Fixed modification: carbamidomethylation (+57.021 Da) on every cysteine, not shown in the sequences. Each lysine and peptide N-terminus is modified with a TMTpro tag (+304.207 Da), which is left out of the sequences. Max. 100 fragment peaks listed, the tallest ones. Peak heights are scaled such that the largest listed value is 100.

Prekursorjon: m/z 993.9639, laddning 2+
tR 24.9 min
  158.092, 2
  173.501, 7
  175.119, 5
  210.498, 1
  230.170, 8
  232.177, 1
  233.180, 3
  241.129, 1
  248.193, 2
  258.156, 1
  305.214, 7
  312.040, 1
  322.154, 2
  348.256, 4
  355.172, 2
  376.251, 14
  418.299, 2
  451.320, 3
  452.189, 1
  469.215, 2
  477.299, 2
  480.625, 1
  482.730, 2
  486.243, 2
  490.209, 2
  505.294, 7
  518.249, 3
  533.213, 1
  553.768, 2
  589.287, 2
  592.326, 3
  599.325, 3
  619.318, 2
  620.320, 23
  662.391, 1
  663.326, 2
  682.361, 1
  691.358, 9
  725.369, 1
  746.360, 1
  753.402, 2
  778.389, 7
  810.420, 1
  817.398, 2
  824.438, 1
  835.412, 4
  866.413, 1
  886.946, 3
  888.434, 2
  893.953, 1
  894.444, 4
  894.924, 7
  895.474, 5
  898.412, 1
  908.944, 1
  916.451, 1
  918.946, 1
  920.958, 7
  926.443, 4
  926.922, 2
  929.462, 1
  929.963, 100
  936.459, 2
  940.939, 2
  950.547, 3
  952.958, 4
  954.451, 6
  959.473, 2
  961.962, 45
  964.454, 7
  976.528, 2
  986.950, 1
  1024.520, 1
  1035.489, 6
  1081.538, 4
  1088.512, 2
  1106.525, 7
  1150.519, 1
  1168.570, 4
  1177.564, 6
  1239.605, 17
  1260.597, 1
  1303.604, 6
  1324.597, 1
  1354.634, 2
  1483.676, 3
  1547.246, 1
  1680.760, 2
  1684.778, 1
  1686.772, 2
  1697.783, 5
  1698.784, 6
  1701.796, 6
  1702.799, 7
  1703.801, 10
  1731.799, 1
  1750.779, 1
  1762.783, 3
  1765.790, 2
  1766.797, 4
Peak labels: y1 = 175.12, y2 = 322.15, y5 = 663.33, b1 = 376.25, b2 = 505.29, b3 = 620.32, b4 = 691.36, b5 = 778.39, b6 = 835.41, b7 = 964.45, b8 = 1035.49, b9 = 1106.53, b10 = 1177.56, b11 = 1324.60, y1-NH3 = 158.09, y2-CH4SO = 258.16, y4-CH4SO = 486.24, y4-NH3 = 533.21, y5-CH4SO = 599.33, y6-CH4SO = 746.36, y8-CH4SO = 888.43, y9-CH4SO = 959.47, y13-CH4SO = 1303.60, b6-H2O = 817.40, b9-H2O = 1088.51, b11-CH4SO = 1260.60, a1 = 348.26, a2 = 477.30, a3 = 592.33, a7 = 936.46, p-CH4SO^2 = 961.96, cleaved tag = 305.21
Best hit: AEDASGEAAAM(ox)LNNM(ox)R (0.99)
Modified residues: oxidation on M11 and oxidation on M15
Formula: C72[13C]7H132N22[15N]2O31S2
Mass error: +1.3 ppm
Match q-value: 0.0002
Protein: Solute carrier family 12 member 5 (Slc12a5, Q63633)
Taxon: Rattus norvegicus
Neutral mass: 1985.913 Da
Order not fixed by the main ion series: L12-N14

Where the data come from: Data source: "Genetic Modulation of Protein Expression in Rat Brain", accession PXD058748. Material from Rattus norvegicus was analysed. The proteins had been digested by trypsin. Recorded with HCD fragmentation (instrument: Orbitrap Fusion).